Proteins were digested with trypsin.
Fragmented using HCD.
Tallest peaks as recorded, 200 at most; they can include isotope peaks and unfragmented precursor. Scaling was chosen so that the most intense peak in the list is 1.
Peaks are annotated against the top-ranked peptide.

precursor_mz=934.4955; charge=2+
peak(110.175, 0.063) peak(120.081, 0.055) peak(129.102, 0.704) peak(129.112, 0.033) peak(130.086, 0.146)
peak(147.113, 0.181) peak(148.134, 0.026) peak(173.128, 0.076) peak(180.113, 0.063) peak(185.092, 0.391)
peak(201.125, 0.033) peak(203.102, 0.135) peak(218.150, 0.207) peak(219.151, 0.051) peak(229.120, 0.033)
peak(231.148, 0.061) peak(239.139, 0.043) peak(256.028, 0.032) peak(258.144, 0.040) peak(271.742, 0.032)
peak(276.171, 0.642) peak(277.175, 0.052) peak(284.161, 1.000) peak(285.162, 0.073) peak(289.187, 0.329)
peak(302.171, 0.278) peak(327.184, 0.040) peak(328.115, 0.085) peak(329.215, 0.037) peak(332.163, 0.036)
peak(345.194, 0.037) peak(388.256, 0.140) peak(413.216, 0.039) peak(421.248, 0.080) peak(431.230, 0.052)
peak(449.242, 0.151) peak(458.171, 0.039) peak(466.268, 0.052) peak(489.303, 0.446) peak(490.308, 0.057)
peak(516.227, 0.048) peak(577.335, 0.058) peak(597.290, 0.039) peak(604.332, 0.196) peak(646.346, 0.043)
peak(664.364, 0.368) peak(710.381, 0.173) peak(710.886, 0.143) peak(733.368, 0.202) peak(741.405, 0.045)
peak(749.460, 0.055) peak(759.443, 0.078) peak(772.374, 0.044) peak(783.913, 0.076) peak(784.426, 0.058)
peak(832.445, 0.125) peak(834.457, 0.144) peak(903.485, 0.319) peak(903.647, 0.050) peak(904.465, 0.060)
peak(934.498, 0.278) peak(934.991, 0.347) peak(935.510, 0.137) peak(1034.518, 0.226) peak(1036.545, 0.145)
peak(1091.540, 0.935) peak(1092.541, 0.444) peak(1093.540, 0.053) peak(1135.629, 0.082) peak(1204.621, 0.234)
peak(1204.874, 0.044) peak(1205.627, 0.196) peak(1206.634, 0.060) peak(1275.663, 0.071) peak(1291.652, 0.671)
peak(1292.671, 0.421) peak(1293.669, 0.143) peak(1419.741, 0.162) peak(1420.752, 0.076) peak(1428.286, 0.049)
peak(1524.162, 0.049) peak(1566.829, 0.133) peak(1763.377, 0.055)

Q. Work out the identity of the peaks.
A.
y1 +K	147.113
y2 +A	218.150
y3 +A	289.187
y4 +V	388.256
y5 +T	489.303
y6 +D	604.332
y7 +E	733.368
y8 +V	832.445
y9 +A	903.485
y10 +M	1034.518
y11 +G	1091.540
y12 +L	1204.621
y13 +S	1291.652
y14 +K	1419.741
y14 2+	710.381
y15 +F	1566.829
y15 2+	783.913
b2 +TT	203.102
b3 +V	302.171
b4 +F	449.242
b5 +K	577.335
b6 +S	664.364
b10	1036.545
b11 +V	1135.629
y1-H2O	129.102
y1-NH3	130.086
y2-NH3	201.125
b2-H2O	185.092
b3-H2O	284.161
b4-H2O	431.230
b6-H2O	646.346
b7-H2O	759.443
a4	421.248
prec 2+	934.498
internal-VE	229.120
internal-SLG	258.144
internal-FK	276.171
internal-KSL	329.215
immonium F	120.081
y2 isotope	219.151
internal-FK isotope	277.175
b3-H2O isotope	285.162
y5 isotope	490.308
y14 2+ isotope	710.886
y11 isotope	1092.541
y11 2nd isotope	1093.540
y12 isotope	1205.627
y12 2nd isotope	1206.634
y14 isotope	1420.752

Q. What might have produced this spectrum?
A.
  TTVFKSLGMAVEDTVAAK, 99%

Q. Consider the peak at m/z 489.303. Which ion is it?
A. m/z 489.303 is y5: the last 5 residues (TVAAK), charge 1+.